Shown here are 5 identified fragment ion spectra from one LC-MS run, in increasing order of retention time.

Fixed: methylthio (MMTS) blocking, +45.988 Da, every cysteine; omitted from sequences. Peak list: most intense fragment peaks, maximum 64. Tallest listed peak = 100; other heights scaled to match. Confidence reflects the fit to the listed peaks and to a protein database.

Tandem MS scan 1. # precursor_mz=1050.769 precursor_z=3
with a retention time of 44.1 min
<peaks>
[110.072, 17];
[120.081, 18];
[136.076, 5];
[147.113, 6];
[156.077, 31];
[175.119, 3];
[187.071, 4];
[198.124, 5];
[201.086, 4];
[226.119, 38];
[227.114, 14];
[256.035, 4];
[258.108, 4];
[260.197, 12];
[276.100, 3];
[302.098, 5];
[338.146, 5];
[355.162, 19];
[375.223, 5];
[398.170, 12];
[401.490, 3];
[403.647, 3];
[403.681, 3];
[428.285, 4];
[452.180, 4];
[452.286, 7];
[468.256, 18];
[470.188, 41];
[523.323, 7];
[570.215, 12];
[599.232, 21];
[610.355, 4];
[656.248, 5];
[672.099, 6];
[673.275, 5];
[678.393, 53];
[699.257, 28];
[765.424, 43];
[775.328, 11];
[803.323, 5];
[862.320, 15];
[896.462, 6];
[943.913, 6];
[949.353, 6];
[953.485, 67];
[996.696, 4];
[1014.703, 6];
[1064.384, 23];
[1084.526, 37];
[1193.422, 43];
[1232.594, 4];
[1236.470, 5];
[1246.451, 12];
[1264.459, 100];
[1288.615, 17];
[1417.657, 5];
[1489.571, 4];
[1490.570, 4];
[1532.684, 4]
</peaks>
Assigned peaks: 156.077 is y1, 227.114 is y2, 468.256 is y4, 678.393 is y6, 765.424 is y7, 896.462 is y8, 953.485 is y9, 1084.526 is y10, 1288.615 is y12, 1417.657 is y13, 1532.684 is y14, 570.215 is b5, 699.257 is b6, 862.320 is b7, 949.353 is b8, 1064.384 is b9, 1193.422 is b10, 1264.459 is b11, 1489.571 is b13, 338.146 is y3-17, 226.119 is y4-17^2, 1246.451 is b11-18, 1236.470 is a11, 187.071 is internal EG, 201.086 is internal EA, 258.108 is internal QE, 276.100 is internal GMS, 302.098 is internal DEG, 355.162 is internal PQE, 452.286 is internal PLLQ, 470.188 is internal PQED, 523.323 is internal PLLQA, 599.232 is internal PQEDE, 656.248 is internal PQEDEG, 110.072 is Imm-H, 120.081 is Imm-F, 136.076 is Imm-Y, 1490.570 is b13 iso1
Putative peptide: SSEEHEYSDEAPQEDEGFMGMSPLLQAH
Assignment confidence: confident
Monoisotopic mass: 3149.2866 Da | Bonds covered: 19 of 27 | Precursor neutral mass: 3149.285 Da

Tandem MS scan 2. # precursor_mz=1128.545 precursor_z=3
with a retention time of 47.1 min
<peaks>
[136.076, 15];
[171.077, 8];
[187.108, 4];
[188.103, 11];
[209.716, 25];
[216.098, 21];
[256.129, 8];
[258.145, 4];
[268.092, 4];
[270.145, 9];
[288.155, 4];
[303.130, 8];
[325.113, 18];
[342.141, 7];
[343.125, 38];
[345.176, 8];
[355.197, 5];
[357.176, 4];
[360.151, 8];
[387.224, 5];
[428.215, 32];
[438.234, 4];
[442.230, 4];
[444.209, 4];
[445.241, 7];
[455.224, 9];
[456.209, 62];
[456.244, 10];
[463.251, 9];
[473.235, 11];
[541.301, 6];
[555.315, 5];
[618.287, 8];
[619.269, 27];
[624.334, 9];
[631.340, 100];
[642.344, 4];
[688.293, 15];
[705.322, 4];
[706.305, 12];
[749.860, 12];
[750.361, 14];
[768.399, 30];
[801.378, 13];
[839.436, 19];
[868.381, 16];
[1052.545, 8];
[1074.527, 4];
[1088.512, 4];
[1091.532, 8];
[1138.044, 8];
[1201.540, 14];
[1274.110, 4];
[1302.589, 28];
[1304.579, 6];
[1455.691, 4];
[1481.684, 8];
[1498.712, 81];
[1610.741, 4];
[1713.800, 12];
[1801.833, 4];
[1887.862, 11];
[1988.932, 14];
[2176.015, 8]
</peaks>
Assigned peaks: 463.251 is y4, 631.340 is y6, 768.399 is y7, 839.436 is y8, 1052.545 is y10, 1201.540 is y11, 1302.589 is y12, 1498.712 is y14, 749.860 is y14^2, 1713.800 is y16, 1887.862 is y18, 1274.110 is y25^2, 1455.691 is y28^2, 216.098 is b2, 303.130 is b3, 360.151 is b4, 473.235 is b5, 345.176 is y3-17, 445.241 is y4-18, 1481.684 is y14-17, 342.141 is b4-18, 343.125 is b4-17, 455.224 is b5-18, 456.209 is b5-17, 618.287 is b6-18, 619.269 is b6-17, 705.322 is b7-18, 706.305 is b7-17, 1091.532 is b11-18, 188.103 is a2, 187.108 is internal SV, 258.145 is internal SGL, 270.145 is internal PAT, 288.155 is internal SLS, 387.224 is internal LSSV, 136.076 is Imm-Y, 750.361 is y14^2 iso1
Putative peptide: QSSGLYSLSSVVSVTSSSQPVTCNVAHPATNTK selected as M+1
Assignment confidence: probable
Monoisotopic mass: 3381.6181 Da | Bonds covered: 15 of 32 | Precursor neutral mass: 3382.613 Da (M+1 peak)

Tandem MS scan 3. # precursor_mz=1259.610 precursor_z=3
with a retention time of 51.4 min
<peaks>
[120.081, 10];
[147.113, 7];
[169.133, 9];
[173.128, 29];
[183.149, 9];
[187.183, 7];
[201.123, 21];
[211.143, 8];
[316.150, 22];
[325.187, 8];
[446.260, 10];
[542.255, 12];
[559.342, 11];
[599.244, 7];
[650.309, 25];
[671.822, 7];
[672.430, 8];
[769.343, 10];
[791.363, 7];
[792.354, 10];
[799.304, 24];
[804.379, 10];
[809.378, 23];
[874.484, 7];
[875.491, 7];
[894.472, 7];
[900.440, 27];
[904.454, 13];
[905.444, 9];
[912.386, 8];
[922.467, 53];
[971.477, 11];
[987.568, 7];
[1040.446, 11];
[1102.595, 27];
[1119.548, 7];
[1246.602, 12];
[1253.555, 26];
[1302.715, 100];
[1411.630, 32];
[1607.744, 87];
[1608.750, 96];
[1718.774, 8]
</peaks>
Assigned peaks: 147.113 is y1, 650.309 is y8, 799.304 is y9, 912.386 is y10, 1040.446 is y11, 1253.555 is y14, 1411.630 is y16, 1607.744 is y18, 804.379 is y18^2, 599.244 is b5, 809.378 is b7, 922.467 is b8, 1718.774 is y19-17, 791.363 is b7-18, 792.354 is b7-17, 904.454 is b8-18, 905.444 is b8-17, 894.472 is a8, 183.149 is internal PI-28, 211.143 is internal PI, 325.187 is internal NPI, 542.255 is internal PSQSAA, 120.081 is Imm-F, 1608.750 is y18 iso1
Putative peptide: YFSSNPIIPSQSAASSAIAFQPVGTGGVQLCGGGSTGSK selected as M+2
Assignment confidence: probable
Monoisotopic mass: 3773.8029 Da | Bonds covered: 11 of 38 | Precursor neutral mass: 3775.808 Da (M+2 peak)

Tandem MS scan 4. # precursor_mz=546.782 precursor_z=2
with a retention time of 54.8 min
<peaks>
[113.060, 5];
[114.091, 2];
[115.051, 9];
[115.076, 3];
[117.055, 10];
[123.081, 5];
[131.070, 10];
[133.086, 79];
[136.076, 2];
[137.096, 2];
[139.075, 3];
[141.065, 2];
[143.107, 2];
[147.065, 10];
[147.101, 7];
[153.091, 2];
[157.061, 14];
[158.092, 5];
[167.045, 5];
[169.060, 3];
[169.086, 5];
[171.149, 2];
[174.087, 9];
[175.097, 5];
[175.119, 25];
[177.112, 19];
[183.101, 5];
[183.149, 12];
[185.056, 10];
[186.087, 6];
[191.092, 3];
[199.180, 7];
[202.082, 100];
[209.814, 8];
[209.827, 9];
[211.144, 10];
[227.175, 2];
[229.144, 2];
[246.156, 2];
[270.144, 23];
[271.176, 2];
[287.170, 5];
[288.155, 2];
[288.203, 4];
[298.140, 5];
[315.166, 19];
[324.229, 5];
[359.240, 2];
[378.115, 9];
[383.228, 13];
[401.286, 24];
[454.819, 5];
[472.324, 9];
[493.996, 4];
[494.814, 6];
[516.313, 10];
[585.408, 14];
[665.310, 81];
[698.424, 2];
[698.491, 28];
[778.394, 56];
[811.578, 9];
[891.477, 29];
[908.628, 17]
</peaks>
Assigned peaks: 175.119 is y1, 288.203 is y2, 401.286 is y3, 516.313 is y4, 665.310 is y5, 778.394 is y6, 891.477 is y7, 202.082 is b2, 315.166 is b3, 158.092 is y1-17, 271.176 is y2-17, 185.056 is b2-17, 298.140 is b3-17, 174.087 is a2, 287.170 is a3, 199.180 is internal LL-28, 227.175 is internal LL, 378.115 is internal LCD
Putative peptide: SNLLCDLLR
Assignment confidence: confident
Monoisotopic mass: 1091.5467 Da | Bonds covered: 7 of 8 | Precursor neutral mass: 1091.549 Da

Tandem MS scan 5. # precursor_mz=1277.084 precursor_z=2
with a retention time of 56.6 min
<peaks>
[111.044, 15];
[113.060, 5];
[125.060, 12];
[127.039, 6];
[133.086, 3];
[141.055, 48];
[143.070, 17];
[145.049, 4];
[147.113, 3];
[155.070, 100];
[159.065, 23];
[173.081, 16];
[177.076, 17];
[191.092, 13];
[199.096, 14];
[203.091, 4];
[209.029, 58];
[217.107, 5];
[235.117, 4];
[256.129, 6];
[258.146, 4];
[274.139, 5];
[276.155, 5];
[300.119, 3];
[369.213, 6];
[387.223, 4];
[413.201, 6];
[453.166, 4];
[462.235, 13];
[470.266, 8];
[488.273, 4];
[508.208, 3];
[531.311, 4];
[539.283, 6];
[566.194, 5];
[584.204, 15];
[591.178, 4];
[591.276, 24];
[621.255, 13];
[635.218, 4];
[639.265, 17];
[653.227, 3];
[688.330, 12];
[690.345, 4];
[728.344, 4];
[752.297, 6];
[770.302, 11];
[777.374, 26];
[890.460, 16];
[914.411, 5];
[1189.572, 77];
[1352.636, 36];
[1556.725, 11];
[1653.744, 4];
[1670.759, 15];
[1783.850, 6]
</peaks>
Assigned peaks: 147.113 is y1, 276.155 is y2, 462.235 is y3, 591.276 is y4, 690.345 is y5, 777.374 is y6, 890.460 is y7, 1189.572 is y10, 1352.636 is y11, 1556.725 is y13, 1670.759 is y14, 1783.850 is y15, 274.139 is b3, 387.223 is b4, 488.273 is b5, 258.146 is y2-18, 1653.744 is y14-17, 256.129 is b3-18, 369.213 is b4-18, 300.119 is internal PSD, 413.201 is internal PSDI
Putative peptide: SVSLTCMINGFYPSDISVEWEK selected as M+2
Assignment confidence: confident
Monoisotopic mass: 2550.1481 Da | Bonds covered: 15 of 21 | Precursor neutral mass: 2552.153 Da (M+2 peak)

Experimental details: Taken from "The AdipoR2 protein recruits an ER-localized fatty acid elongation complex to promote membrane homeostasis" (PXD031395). The study covers Caenorhabditis elegans and Homo sapiens. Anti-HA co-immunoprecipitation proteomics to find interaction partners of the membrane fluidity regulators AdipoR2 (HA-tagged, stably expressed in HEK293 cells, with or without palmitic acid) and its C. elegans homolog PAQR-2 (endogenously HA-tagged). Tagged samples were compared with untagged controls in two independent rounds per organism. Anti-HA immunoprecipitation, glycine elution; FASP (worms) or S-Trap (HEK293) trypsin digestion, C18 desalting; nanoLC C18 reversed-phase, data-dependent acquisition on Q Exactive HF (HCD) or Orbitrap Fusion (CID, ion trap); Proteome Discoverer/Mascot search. Sample details: strain: HEK293; material: cells; genotype: HA::AdipoR2 stable expression; extract: anti-HA immunoprecipitate; method: Q Exactive HF, HCD. The proteins had been digested by trypsin. How were the ions fragmented? By HCD.